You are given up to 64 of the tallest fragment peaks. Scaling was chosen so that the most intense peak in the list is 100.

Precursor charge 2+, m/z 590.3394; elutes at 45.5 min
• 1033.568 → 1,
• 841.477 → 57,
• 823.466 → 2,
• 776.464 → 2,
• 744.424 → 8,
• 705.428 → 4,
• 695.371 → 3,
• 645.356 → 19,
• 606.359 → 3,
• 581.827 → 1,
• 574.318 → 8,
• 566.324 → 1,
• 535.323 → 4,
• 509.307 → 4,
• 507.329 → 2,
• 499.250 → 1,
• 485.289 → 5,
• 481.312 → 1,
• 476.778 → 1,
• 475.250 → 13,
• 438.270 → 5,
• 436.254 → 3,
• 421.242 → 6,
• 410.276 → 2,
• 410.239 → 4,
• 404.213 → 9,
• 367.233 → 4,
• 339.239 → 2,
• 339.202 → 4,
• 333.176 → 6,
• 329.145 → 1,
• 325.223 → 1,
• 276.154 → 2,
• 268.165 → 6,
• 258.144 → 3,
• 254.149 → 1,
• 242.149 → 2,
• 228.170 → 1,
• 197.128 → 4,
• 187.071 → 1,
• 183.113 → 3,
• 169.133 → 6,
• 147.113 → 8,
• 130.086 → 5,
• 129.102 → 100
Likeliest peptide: [-17.0265]-QVKPVAVAAGEK
Posterior probability: 0.99
Error: -1.4 ppm; Share of listed intensity explained: 95%; Cleavages seen: 10 of 11; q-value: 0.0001; Measured neutral mass: 1178.664 Da; Order not shown by the fragments: Q1-V2
Peak identities:
129.102,y1-H2O
130.086,y1-NH3
147.113,y1
169.133,internal PV-CO
183.113,a2
187.071,internal GE
197.128,internal PV
228.170,internal VK
242.149,internal AVA
258.144,y2-H2O
268.165,internal PVA
276.154,y2
325.223,internal VKP
329.145,internal AAGE
333.176,y3
339.202,b3
367.233,internal PVAV
404.213,y4
421.242,y9^2
436.254,b4
438.270,internal PVAVA
475.250,y5
476.778,y10-NH3^2
485.289,y10^2
507.329,a5
509.307,internal PVAVAA
535.323,b5
574.318,y6
581.827,precursor-NH3^2
606.359,b6
645.356,y7
705.428,b7
744.424,y8
776.464,b8
823.466,y9-H2O
841.477,y9
1033.568,b11

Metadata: Species: Marchantia polymorpha. Digestion: trypsin. Instrument used: Orbitrap Exploris 480. Fragmentation used: HCD.